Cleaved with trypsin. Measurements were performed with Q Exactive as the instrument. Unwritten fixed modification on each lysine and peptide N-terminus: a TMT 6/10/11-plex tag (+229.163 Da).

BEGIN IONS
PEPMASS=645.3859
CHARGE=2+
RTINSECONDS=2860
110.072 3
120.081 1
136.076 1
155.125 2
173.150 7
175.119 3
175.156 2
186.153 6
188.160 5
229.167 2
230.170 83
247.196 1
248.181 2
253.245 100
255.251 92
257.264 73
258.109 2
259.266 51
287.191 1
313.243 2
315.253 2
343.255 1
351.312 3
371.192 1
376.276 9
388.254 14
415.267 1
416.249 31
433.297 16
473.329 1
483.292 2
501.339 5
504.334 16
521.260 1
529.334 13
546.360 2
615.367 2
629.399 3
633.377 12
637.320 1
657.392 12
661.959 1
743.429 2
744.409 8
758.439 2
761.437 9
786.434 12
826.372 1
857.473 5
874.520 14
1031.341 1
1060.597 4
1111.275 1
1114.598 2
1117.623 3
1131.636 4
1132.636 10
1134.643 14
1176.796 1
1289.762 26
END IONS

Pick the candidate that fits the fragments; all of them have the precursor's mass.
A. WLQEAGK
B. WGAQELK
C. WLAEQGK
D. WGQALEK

Answer A: WLQEAGK.

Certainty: confident, 99%
Assignments:
* 230.17 = intact tag
* 258.11 = int. EAG
* 371.19 = int. LQE
* 376.28 = y1+
* 388.25 = a1+
* 416.25 = b1+
* 433.30 = y2+
* 501.34 = a2+
* 504.33 = y3+
* 529.33 = b2+
* 615.37 = y4-H2O+
* 629.40 = a3+
* 633.38 = y4+
* 657.39 = b3+
* 743.43 = y5-H2O+
* 744.41 = y5-NH3+
* 758.44 = a4+
* 761.44 = y5+
* 786.43 = b4+
* 857.47 = b5+
* 874.52 = y6+
* 1289.76 = parent+